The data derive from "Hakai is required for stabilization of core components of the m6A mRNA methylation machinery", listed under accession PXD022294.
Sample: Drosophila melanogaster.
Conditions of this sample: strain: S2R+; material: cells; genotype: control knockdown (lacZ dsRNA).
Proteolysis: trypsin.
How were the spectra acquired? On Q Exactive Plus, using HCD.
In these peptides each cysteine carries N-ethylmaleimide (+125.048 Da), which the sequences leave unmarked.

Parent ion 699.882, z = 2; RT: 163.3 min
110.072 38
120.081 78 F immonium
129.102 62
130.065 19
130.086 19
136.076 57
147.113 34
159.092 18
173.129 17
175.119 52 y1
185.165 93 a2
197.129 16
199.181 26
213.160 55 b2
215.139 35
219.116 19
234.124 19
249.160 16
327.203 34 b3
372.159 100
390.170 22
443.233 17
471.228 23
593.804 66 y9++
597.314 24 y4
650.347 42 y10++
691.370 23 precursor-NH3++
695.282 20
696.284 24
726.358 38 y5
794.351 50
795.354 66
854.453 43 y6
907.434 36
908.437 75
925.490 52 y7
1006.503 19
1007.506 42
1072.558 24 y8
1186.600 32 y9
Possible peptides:
1) VLNFAKEFFQR | confident
Elemental formula: C67H99N17O16
Theoretical neutral mass: 1397.7456 Da
Backbone bonds with an ion: 8 of 10
Source protein: Insulin-degrading enzyme (Ide, P22817)
Protein's organism: Drosophila melanogaster
Residues the ladder does not order: F8-Q10
Probably mixed in: ELM[Oxidation]VIVEYCR (2+), giving b3 390.170, y4 695.282, y5 794.351, y6 907.434, y7 1006.503